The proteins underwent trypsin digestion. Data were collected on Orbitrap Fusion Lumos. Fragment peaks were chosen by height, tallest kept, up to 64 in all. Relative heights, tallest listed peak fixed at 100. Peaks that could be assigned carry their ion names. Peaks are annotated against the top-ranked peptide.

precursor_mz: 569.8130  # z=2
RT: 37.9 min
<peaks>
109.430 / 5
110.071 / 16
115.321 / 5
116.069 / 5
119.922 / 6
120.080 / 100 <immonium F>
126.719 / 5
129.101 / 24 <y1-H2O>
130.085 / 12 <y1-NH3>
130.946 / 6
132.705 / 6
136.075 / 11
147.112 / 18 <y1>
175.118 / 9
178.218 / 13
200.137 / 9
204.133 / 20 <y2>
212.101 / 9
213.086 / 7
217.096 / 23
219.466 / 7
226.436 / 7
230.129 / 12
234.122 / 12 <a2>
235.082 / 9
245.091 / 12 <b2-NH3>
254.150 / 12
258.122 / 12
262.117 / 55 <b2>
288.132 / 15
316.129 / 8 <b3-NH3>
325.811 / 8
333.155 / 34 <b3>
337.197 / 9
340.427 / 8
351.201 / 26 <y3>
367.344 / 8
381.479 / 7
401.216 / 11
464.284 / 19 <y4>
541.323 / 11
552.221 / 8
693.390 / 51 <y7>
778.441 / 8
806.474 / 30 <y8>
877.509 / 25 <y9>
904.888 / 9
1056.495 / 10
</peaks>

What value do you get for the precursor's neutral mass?
Neutral mass = 2 × (m/z − 1.00728) = 1137.611 Da.

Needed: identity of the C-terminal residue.
Lysine, K.

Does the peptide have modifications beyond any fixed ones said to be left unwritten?
No, none to report.

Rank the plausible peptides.
* FNALGTALFGK (prob. 99%)

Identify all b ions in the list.
b2 and b3.